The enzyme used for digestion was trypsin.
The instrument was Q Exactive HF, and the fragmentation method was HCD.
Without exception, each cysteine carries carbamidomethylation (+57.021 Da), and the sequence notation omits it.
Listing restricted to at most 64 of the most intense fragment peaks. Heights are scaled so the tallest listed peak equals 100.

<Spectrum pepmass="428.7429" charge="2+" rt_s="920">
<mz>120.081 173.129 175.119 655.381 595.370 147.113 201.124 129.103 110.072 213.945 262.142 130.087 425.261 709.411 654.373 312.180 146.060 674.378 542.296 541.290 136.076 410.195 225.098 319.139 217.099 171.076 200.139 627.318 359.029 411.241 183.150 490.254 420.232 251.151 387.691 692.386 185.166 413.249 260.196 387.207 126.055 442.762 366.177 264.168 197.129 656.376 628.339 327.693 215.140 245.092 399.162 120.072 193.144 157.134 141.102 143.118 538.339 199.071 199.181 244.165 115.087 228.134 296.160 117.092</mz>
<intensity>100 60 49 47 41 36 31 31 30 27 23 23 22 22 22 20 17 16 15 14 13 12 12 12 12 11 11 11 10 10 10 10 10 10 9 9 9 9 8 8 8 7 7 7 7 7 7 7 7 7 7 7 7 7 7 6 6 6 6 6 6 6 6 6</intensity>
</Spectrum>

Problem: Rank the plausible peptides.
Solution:
1. FNGLIHR 0.99

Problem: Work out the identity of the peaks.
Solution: [(110.072, "Imm-H"), (120.081, "Imm-F"), (175.119, "y1"), (245.092, "b2-NH3"), (312.180, "y2"), (319.139, "b3"), (420.232, "p-NH3++"), (425.261, "y3"), (538.339, "y4"), (595.370, "y5"), (692.386, "y6-NH3"), (709.411, "y6")]

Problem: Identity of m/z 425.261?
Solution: m/z 425.261 corresponds to y3, i.e. the last 3 residues (IHR), charge 1+.

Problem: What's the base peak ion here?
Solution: m/z 120.081 represents Imm-F, namely the immonium ion of phenylalanine.

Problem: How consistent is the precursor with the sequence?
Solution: The calculated m/z is 428.7430, so the error is -0.3 ppm.

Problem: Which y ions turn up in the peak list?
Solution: y1, y2, y3, y4, y5 and y6.